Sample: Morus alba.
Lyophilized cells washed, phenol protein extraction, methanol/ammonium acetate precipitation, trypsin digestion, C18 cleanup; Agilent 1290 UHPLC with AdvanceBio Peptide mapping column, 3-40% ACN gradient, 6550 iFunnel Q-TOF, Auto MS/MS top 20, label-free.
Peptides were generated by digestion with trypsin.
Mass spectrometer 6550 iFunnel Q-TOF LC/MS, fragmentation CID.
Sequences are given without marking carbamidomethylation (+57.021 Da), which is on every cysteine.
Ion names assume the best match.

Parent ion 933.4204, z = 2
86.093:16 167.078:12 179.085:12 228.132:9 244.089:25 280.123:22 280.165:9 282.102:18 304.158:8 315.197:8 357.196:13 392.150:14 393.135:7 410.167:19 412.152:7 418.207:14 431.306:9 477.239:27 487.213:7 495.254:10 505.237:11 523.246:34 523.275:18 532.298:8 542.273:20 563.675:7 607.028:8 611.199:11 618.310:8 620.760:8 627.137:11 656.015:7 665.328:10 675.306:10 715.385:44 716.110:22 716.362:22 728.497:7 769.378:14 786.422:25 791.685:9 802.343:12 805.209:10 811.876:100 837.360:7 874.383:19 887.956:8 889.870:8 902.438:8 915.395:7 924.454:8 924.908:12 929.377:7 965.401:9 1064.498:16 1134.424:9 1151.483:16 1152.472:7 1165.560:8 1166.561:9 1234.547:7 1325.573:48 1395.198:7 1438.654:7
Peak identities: 228.132 [internal IN] | 244.089 [b2] | 304.158 [y2] | 410.167 [b4-H2O] | 418.207 [y3] | 523.246 [b5-H2O] | 618.310 [y5] | 715.385 [y6] | 769.378 [y7-NH3] | 786.422 [y7] | 802.343 [b7] | 811.876 [y14 2+] | 924.908 [precursor-NH3 2+] | 965.401 [b8] | 1064.498 [y9] | 1134.424 [b10-NH3] | 1151.483 [b10] | 1165.560 [y10] | 1166.561 [y10 M+1] | 1325.573 [y11] | 1438.654 [y12]
Peptide call: ENPSICTYDAPSINER, probability 99%
Modified residues: only the fixed ones
Formula: C77H120N22O30S
Matched intensity: 48%
Backbone bonds with an ion: 11 of 15
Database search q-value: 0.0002
From protein: Stilbene synthase 5 (STS5, A0A1B2LQT1)
Observed mass: 1864.826 Da
Order not fixed by the main ion series: E1-N2, P3-S4, S12-I13, E15-R16